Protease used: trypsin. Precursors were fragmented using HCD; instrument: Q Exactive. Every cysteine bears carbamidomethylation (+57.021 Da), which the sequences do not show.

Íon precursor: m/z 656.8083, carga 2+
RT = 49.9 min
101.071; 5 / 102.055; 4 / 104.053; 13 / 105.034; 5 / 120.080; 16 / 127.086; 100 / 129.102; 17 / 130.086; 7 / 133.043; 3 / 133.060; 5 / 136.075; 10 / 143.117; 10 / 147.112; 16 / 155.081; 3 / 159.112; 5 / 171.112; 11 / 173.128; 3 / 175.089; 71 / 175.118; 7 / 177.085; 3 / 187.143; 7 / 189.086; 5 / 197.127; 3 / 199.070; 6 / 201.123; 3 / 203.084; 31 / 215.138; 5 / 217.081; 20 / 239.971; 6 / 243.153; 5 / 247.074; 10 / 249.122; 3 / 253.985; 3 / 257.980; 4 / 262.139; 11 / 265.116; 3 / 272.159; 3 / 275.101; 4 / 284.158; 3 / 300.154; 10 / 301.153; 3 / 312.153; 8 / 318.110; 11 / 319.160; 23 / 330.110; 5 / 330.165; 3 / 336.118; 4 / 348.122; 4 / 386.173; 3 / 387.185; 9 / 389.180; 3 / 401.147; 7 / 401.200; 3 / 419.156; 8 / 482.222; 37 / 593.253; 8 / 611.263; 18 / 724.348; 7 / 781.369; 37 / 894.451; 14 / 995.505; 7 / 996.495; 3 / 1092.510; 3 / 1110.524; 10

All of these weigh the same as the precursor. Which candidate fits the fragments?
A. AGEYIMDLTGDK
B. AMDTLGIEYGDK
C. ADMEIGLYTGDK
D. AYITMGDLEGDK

B, sequence AMDTLGIEYGDK. The b and y ions that match come to 3 for A, 13 for B, 5 for C and 3 for D.

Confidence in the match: very high
Explained peaks:
  102.055 E immonium
  104.053 M immonium
  129.102 y1-H2O
  130.086 y1-NH3
  136.075 Y immonium
  143.117 int. LG-CO
  147.112 y1
  171.112 int. LG
  175.089 a2
  187.143 int. TL-CO
  189.086 int. DT-CO
  197.127 int. TL-H2O
  199.070 int. DT-H2O
  203.084 b2
  215.138 int. TL
  217.081 int. DT
  247.074 int. MD
  262.139 y2
  272.159 int. TLG
  300.154 int. GIE
  312.153 int. DTL-H2O
  318.110 b3
  319.160 y3
  330.110 int. MDT-H2O
  330.165 int. DTL
  336.118 int. YGD
  348.122 int. MDT
  387.185 int. DTLG
  401.147 b4-H2O
  419.156 b4
  482.222 y4
  593.253 y5-H2O
  611.263 y5
  724.348 y6
  781.369 y7
  894.451 y8
  995.505 y9
  1092.510 y10-H2O
  1110.524 y10